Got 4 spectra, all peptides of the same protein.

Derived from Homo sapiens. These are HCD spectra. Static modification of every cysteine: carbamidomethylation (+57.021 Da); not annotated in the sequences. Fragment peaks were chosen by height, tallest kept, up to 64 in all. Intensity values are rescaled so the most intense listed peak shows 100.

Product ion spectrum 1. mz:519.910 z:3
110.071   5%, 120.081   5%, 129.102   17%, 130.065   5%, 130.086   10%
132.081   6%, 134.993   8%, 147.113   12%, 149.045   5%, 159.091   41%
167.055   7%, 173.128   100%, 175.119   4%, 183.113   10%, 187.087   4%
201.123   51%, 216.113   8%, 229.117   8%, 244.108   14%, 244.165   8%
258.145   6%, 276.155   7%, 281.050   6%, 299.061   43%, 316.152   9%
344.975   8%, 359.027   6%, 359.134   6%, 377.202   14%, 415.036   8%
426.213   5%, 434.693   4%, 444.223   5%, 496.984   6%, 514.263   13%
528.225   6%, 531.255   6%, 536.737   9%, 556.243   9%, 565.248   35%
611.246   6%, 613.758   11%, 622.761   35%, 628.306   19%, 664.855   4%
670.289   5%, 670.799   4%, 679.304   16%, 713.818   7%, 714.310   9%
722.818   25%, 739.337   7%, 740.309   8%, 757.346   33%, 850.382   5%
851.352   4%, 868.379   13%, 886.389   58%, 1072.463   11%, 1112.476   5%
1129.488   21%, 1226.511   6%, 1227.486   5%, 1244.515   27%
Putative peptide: ISLDGWEENHTEK
Est. probability: 0.99
Explained peaks: {"110.07": "immonium H", "129.10": "y1-H2O", "130.09": "y1-NH3", "147.11": "y1", "159.09": "immonium W", "173.13": "a2", "183.11": "b2-H2O", "201.12": "b2", "216.11": "internal-GW-CO", "229.12": "internal-LD", "244.11": "internal-GW", "258.15": "y2-H2O", "276.16": "y2", "316.15": "internal-SLD", "359.13": "internal-DGW", "377.20": "y3", "434.69": "y7-H2O 2+", "514.26": "y4", "528.23": "y8-NH3 2+", "536.74": "y8 2+", "556.24": "y9-H2O 2+", "565.25": "y9 2+", "613.76": "y10-H2O 2+", "622.76": "y10 2+", "628.31": "y5", "679.30": "y11 2+", "713.82": "y12-H2O 2+", "714.31": "y12-NH3 2+", "722.82": "y12 2+", "739.34": "y6-H2O", "757.35": "y6", "868.38": "y7-H2O", "886.39": "y7", "1072.46": "y8", "1129.49": "y9", "1226.51": "y10-H2O", "1227.49": "y10-NH3", "1244.52": "y10"}

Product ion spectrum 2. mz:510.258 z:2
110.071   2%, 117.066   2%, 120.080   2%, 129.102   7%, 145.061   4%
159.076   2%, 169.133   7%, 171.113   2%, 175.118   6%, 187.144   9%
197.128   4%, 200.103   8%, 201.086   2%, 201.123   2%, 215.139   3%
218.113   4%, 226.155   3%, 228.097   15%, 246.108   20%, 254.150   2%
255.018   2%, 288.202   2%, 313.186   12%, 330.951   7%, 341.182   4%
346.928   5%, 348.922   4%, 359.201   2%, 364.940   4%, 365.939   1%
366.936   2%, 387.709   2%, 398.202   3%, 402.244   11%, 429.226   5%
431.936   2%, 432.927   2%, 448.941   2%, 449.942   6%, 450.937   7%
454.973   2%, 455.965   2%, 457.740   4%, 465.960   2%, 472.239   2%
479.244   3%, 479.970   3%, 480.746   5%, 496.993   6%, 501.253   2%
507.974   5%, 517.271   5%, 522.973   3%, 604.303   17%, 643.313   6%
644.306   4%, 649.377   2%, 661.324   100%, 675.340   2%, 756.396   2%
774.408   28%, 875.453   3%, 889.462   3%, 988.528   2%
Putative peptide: SGTLGSDNLR
Est. probability: 0.99
Explained peaks: {"117.07": "a2", "145.06": "b2", "159.08": "internal-GT", "171.11": "internal-LG", "175.12": "y1", "187.14": "internal-TL-CO", "197.13": "internal-TL-H2O", "215.14": "internal-TL", "218.11": "a3", "228.10": "b3-H2O", "246.11": "b3", "288.20": "y2", "341.18": "b4-H2O", "387.71": "y7 2+", "398.20": "b5-H2O", "402.24": "y3", "429.23": "y8-H2O 2+", "457.74": "y9-H2O 2+", "501.25": "prec-H2O 2+", "517.27": "y4", "604.30": "y5", "643.31": "y6-H2O", "661.32": "y6", "756.40": "y7-H2O", "774.41": "y7", "875.45": "y8"}

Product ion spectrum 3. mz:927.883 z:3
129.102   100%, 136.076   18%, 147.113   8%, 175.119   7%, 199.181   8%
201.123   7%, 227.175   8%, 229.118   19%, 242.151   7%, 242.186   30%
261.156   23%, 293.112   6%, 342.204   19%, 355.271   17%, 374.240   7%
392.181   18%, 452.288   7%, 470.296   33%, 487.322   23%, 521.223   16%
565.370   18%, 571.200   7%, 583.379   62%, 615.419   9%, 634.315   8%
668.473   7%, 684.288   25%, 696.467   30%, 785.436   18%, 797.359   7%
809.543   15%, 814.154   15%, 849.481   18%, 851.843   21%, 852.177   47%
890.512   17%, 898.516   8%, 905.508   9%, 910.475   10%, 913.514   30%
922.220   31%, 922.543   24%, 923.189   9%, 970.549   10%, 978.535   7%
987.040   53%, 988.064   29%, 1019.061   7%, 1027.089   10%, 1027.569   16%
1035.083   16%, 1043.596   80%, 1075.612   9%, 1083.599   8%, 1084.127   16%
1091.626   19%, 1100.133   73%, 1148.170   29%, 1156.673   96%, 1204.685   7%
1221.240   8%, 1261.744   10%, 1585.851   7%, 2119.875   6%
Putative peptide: LDLKLIIFQQRQVNQESLKLLNK
Est. probability: 0.99
Explained peaks: {"129.10": "y1-H2O", "147.11": "y1", "199.18": "internal-LI-CO", "201.12": "a2", "227.18": "internal-LI", "229.12": "b2", "242.19": "internal-LK", "261.16": "y2", "342.20": "b3", "355.27": "internal-LKL", "374.24": "y3", "452.29": "b4-H2O", "470.30": "b4", "487.32": "y4", "565.37": "b5-H2O", "583.38": "b5", "615.42": "y5", "668.47": "a6", "696.47": "b6", "809.54": "b7", "814.15": "y20 3+", "849.48": "y14 2+", "851.84": "y21 3+", "852.18": "y21 3+ M+1", "913.51": "y15 2+", "922.22": "prec-NH3 3+", "978.54": "y16-NH3 2+", "987.04": "y16 2+", "1019.06": "b17-NH3 2+", "1027.57": "b17 2+", "1035.08": "y17-NH3 2+", "1043.60": "y17 2+", "1075.61": "b18-NH3 2+", "1084.13": "b18 2+", "1091.63": "y18-NH3 2+", "1100.13": "y18 2+", "1148.17": "b19 2+", "1156.67": "y19 2+", "1204.69": "b20 2+"}

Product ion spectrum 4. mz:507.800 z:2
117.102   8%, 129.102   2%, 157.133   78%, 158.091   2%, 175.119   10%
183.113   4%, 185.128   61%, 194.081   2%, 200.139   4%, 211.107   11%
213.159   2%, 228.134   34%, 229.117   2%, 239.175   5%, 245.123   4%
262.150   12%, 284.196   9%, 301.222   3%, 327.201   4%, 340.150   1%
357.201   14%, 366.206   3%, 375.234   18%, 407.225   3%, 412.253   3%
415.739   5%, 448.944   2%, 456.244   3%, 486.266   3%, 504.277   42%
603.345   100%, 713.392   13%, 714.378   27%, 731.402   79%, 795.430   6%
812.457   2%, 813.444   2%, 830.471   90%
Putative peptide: AIVQVEISR
Est. probability: 0.99
Explained peaks: {"157.13": "a2", "158.09": "y1-NH3", "175.12": "y1", "185.13": "b2", "200.14": "internal-VQ-CO", "211.11": "internal-VE-H2O", "213.16": "internal-IV", "228.13": "internal-VQ", "229.12": "internal-VE", "245.12": "y2-NH3", "262.15": "y2", "284.20": "b3", "327.20": "internal-VQV", "357.20": "y6-H2O 2+", "366.21": "y6 2+", "375.23": "y3", "407.23": "y7-NH3 2+", "412.25": "b4", "415.74": "y7 2+", "456.24": "internal-VQVE", "486.27": "y4-H2O", "504.28": "y4", "603.35": "y5", "713.39": "y6-H2O", "714.38": "y6-NH3", "731.40": "y6", "812.46": "y7-H2O", "813.44": "y7-NH3", "830.47": "y7"}

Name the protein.
Interferon epsilon (IFNE, Q86WN2).

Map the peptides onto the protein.
LDLKLIIFQQRQVNQESLKLLNK (22-44), ISLDGWEENHTEK (96-108), SGTLGSDNLR (132-141), AIVQVEISR (166-174).

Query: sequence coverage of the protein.
55 of the 208 residues, or 26%.